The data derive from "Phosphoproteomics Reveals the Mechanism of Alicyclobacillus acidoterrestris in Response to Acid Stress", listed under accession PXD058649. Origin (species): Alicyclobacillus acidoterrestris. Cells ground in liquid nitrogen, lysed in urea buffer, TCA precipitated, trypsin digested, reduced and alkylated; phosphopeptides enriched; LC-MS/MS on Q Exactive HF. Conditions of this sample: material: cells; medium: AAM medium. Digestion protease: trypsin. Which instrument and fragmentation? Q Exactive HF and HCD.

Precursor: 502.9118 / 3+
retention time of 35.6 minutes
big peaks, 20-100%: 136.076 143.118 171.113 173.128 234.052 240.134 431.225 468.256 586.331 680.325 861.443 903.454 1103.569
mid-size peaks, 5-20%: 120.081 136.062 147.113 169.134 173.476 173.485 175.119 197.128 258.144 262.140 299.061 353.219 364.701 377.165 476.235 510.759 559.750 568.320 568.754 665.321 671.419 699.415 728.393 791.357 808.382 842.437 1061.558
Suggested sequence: S(+79.97)KGNVVNPDDIIR
Reliability: 90%
Next best: nothing close
Mods: phosphorylation on S1; Chemical formula: C60H104N19O24P; Monoisotopic mass: 1505.7239 Da; Source protein: Leucine--tRNA ligase (leuS, T0BR29); Protein positions: 580-592; Species: Alicyclobacillus acidoterrestris; Observed mass: 1505.714 Da
Fragment assignments: 175.119 y1+, 728.393 y6+, 364.701 y6++, 842.437 y7+, 468.256 b5-H3PO4+